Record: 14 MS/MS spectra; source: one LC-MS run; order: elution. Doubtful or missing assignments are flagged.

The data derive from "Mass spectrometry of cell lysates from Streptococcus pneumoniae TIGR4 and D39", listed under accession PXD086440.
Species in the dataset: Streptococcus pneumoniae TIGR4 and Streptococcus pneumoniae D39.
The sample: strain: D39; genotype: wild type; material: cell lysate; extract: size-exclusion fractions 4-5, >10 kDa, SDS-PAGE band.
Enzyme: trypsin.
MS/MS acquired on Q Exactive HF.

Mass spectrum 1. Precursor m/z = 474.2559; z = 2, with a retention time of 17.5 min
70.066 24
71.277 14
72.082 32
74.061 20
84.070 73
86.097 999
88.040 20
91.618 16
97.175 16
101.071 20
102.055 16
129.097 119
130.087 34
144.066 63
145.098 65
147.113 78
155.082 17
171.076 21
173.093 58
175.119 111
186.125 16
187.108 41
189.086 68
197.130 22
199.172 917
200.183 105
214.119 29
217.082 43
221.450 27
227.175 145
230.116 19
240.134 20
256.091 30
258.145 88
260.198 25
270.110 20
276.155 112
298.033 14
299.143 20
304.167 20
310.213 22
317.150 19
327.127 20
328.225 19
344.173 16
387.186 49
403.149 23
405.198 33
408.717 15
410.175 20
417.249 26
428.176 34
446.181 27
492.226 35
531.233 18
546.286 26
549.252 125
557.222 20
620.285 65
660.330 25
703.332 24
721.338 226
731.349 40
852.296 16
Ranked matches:
1. LITAGSEEK (0.99)
Precursor error: +0.1 ppm
Precursor neutral mass: 946.497 Da
Residues whose order the peaks leave open: none
Ions assigned:
imm(L/I)	86.097
y7	721.338
b2	227.175
y5	549.252
y2	276.155
y2-H2O	258.145
y1	147.113
SE-CO internal	189.086
TA-CO internal	145.098
y6	620.285
TA internal	173.093
y3-H2O	387.186
SE internal	217.082
y4	492.226
y1-NH3	130.087
y3	405.198
y7-H2O	703.332
GSEE internal	403.149
b3-H2O	310.213
imm(T)	74.061
b3	328.225
TAG internal	230.116
TA-H2O internal	155.082
imm(E)	102.055

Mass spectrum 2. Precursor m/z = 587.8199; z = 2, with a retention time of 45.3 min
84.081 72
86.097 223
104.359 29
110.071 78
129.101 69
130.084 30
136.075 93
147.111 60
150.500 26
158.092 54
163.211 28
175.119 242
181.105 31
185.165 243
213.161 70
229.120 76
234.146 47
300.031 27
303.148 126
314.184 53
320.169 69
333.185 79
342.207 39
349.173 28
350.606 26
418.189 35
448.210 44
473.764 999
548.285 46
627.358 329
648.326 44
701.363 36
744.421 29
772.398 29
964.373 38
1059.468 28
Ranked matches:
1. LDYRPNAVAR (0.80)
Precursor neutral mass: 1173.625 Da
Ions assigned:
y8++	473.764
y6	627.358
y1	175.119
imm(L/I)	86.097
imm(Y)	136.075
b2	229.120
y1-NH3	158.092
y6++	314.184
b4	548.285

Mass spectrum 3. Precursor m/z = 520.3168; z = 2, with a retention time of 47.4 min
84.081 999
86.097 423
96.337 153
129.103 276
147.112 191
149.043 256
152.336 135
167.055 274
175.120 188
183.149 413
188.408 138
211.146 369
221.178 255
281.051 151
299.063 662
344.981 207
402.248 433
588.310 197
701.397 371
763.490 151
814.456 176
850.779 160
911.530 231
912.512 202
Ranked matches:
1. KPIIADGGIR (0.99)
Precursor error: +0.5 ppm
Precursor neutral mass: 1038.619 Da
Residues whose order the peaks leave open: P2-I3, A5-D6, G7-I9
Ions assigned:
imm(K-NH3)	84.081
y4	402.248
imm(L/I)	86.097
y7	701.397
y9	911.530
y6	588.310
y1	175.120

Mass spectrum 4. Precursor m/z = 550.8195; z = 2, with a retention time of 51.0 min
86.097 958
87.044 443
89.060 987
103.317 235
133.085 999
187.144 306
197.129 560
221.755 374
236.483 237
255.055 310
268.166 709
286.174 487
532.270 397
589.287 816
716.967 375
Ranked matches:
1. ITALIGPSGSGK (0.90)
Precursor error: +0.7 ppm
Precursor neutral mass: 1099.624 Da
Residues whose order the peaks leave open: I1-A3, P7-K12
Ions assigned:
imm(L/I)	86.097
y7	589.287
b3-H2O	268.166
b2-H2O	197.129
b3	286.174
y6	532.270
a2	187.144

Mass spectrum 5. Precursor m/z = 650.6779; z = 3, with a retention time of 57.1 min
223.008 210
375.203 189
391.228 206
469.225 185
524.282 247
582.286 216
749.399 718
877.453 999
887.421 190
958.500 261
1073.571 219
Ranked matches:
1. REFKVEANVGAPQVSYR (0.60)
Precursor neutral mass: 1949.012 Da
Ions assigned:
y8	877.453
y6	749.399
y9-H2O	958.500
y4	524.282
b9	1073.571
y6++	375.203

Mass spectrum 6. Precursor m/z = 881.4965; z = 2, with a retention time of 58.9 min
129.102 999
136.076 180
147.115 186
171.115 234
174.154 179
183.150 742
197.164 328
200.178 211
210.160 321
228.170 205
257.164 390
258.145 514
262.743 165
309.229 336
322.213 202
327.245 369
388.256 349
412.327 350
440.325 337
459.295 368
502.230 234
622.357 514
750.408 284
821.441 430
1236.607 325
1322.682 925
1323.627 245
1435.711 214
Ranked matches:
1. KVVISGSGNVAQYALQK (0.99)
Precursor error: -0.0 ppm
Precursor neutral mass: 1760.978 Da
Residues whose order the peaks leave open: K1-V2, S5-V10, L15-Q16
Ions assigned:
y1-H2O	129.102
y13	1322.682
y5	622.357
y2-NH3	258.145
y7	821.441
y2-H2O	257.164
b3	327.245
y4	459.295
a4	412.327
y3	388.256
b4	440.325
b3-H2O	309.229
b2-H2O	210.160
y6	750.408
VA internal	171.115
a2	200.178
b2	228.170
y1	147.115
imm(Y)	136.076

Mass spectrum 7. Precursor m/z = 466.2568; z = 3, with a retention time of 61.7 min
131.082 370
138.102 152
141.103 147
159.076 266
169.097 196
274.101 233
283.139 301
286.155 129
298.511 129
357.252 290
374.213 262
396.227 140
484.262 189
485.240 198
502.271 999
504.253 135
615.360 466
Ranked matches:
1. SADLPANLIQAQR (0.90)
Precursor error: +1.1 ppm
Precursor neutral mass: 1395.749 Da
Residues whose order the peaks leave open: S1-A2, L4-L8, A11-R13
Ions assigned:
y4	502.271
y5	615.360
a2	131.082
PAN internal	283.139
b2	159.076
y3	374.213
b3	274.101
y4-NH3	485.240
PA internal	169.097
y4-H2O	484.262
PA-CO internal	141.103

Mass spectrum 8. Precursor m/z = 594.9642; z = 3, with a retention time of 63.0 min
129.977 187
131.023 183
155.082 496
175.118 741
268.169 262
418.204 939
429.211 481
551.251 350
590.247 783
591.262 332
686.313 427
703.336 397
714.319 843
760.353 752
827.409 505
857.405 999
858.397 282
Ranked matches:
1. LNEHGYIVPGLGDAGDR (0.99)
Precursor error: +0.6 ppm
Precursor neutral mass: 1781.871 Da
Residues whose order the peaks leave open: L1-G5, G12-D13, A14-D16
Ions assigned:
y9	857.405
y4	418.204
b6	714.319
y6	590.247
y8	760.353
y1	175.118
b7	827.409
PG internal	155.082
y9++	429.211
y7-NH3	686.313
y7	703.336
b5	551.251

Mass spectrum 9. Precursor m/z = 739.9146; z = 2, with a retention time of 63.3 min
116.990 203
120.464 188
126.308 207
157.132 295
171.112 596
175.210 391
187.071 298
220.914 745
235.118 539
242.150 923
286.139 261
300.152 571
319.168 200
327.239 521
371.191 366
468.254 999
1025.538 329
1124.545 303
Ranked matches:
1. LGAIVEEVSLPHSK (0.90)
Precursor error: +0.4 ppm
Precursor neutral mass: 1477.815 Da
Residues whose order the peaks leave open: L1-G2, I4-V5, E6-L10, P11-K14
Ions assigned:
y4	468.254
b3	242.150
b2	171.112
y9	1025.538

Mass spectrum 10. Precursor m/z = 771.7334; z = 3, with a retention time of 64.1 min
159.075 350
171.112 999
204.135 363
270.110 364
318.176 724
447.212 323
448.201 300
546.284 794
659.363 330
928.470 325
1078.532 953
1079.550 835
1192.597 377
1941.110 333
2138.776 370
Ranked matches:
1. VATGEAGGITQHIGAYQIVENGK (0.90)
Precursor error: +1.0 ppm
Precursor neutral mass: 2312.178 Da
Residues whose order the peaks leave open: V1-A2, T3-E5, A6-I13, G14-Q17, G22-K23
Ions assigned:
b2	171.112
y10	1078.532
y5	546.284
y3	318.176
y2	204.135
TG internal	159.075
y6	659.363
y18++	928.470
y4	447.212

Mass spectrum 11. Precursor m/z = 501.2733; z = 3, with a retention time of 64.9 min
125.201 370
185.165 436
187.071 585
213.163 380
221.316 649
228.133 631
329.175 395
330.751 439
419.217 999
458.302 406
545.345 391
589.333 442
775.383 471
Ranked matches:
1. IVLNMGVGEAVSNAK (0.90)
Precursor error: +0.7 ppm
Precursor neutral mass: 1500.798 Da
Residues whose order the peaks leave open: I1-V2, L3-V7, G8-E9, A10-V11, S12-K15
Ions assigned:
y4	419.217
LN internal	228.133
GE internal	187.071
y8	775.383
y6	589.333
a2	185.165
b2	213.163

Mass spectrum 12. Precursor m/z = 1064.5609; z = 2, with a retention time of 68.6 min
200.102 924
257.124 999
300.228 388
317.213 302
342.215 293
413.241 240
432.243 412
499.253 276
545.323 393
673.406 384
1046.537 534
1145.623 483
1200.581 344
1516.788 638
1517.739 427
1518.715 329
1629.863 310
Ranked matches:
1. AQGIEIGNSLVEEDKLDVAK (0.90)
Precursor error: +0.6 ppm
Precursor neutral mass: 2127.107 Da
Residues whose order the peaks leave open: A1-Q2, I4-E5, G7-L10, E12-K15, V18-K20
Ions assigned:
b3	257.124
b2	200.102
y14	1516.788
y9	1046.537
y10	1145.623
y4	432.243
y5	545.323
y15	1629.863
y3	317.213
b5	499.253
GIEI internal	413.241

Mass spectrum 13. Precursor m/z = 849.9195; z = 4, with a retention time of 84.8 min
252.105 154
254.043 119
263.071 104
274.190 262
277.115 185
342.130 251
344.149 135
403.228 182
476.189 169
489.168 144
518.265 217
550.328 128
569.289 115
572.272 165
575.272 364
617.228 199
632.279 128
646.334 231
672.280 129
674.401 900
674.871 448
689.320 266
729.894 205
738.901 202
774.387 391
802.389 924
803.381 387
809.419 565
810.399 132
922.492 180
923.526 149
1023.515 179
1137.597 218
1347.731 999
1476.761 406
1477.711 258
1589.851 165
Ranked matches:
1. SHHNVGGLPEDM(+15.99)QFELIEPLNTLYKDEVR (0.99)
Precursor error: +1.0 ppm
Precursor neutral mass: 3395.649 Da
Residues whose order the peaks leave open: S1-V5, P9-D11, M12-L16, P19-L20, N21-T22, Y24-K25, V28-R29
Ions assigned:
y11	1347.731
b8	802.389
y6	809.419
y12	1476.761
b5	575.272
b7	689.320
y2	274.190
PED internal	342.130
y9	1137.597
y4	518.265
y12-H2O++	729.894
y12++	738.901
PEDM(+15.99)Q internal	617.228
y3	403.228
y7	922.492
y13	1589.851
b11++	572.272
PEDM(+15.99) internal	489.168
b3-H2O	344.149
b7-NH3	672.280
b6	632.279
y9++	569.289
DM(+15.99) internal	263.071

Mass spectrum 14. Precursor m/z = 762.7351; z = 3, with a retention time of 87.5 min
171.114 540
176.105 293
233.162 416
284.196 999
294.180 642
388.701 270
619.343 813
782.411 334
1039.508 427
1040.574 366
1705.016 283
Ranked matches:
1. LGIIFTDTDSALKEYPDLFK (0.90)
Precursor error: +0.2 ppm
Precursor neutral mass: 2285.183 Da
Residues whose order the peaks leave open: L1-G2, I4-E14, P16-L18, F19-K20
Ions assigned:
b3	284.196
y5	619.343
y2	294.180
b2	171.114
y6	782.411